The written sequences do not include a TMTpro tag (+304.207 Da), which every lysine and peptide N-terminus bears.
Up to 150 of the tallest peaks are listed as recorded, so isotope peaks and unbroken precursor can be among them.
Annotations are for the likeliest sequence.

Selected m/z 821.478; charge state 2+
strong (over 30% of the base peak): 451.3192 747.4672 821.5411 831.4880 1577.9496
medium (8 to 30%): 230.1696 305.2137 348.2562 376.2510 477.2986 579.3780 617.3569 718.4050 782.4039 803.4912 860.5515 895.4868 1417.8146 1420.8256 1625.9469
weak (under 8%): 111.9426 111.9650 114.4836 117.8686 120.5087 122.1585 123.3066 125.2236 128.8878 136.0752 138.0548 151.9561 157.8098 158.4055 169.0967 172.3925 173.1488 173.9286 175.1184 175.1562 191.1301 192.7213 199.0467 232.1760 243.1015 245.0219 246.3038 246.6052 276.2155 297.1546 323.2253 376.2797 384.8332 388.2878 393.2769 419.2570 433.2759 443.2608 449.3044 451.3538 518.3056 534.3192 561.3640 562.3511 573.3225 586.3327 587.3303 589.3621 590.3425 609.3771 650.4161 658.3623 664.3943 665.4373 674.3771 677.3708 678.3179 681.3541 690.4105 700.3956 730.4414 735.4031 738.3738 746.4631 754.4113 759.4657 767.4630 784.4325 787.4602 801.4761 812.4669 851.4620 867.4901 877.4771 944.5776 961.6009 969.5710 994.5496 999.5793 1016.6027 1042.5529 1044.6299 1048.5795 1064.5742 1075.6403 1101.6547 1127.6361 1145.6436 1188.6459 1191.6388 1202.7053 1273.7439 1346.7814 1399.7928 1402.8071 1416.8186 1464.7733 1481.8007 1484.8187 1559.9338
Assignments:
- 451.3192: y1 +K
- 579.3780: y2 +Q
- 650.4161: y3 +A
- 747.4672: y4 +P
- 860.5515: y5 +L
- 961.6009: y6 +T
- 376.2510: b1 +A
- 477.2986: b2 +T
- 534.3192: b3 +G
- 681.3541: b4 +M[Oxidation]
- 782.4039: b5 +T
- 895.4868: b6 +L
- 1191.6388: b9 +PAQ
- 561.3640: y2-H2O
- 562.3511: y2-NH3
- 730.4414: y4-NH3
- 944.5776: y6-NH3
- 1044.6299: y7-CH4SO
- 1101.6547: y8-CH4SO
- 1202.7053: y9-CH4SO
- 617.3569: b4-CH4SO
- 718.4050: b5-CH4SO
- 831.4880: b6-CH4SO
- 877.4771: b6-H2O
- 999.5793: b8-CH4SO
- 1127.6361: b9-CH4SO
- 348.2562: a1
- 449.3044: a2
- 754.4113: a5
- 867.4901: a6
- 812.4669: precursor-H2O 2+
- 169.0967: internal PA
- 297.1546: internal PAQ
- 305.2137: cleaved tag
Plausible peptides:
* ATGM[Oxidation]TLPAQK [0.99]
Explained intensity: 54% | Bond coverage: 9 of 9 | Source protein: Antiviral innate immune response receptor RIG-I (Rigi, Q6Q899) | Location: 671-680 | Observed mass: 1640.941 Da

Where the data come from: Source organism: Mus musculus. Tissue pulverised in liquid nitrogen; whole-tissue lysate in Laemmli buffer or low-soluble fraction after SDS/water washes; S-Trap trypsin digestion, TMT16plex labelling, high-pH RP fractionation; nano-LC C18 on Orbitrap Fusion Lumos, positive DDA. Conditions of this sample: strain: C57BL/6J; genotype: wild type; mixed in run: ages 6, 15, 24 and 30 months. For digestion, trypsin was used. The instrument used was Orbitrap Fusion Lumos.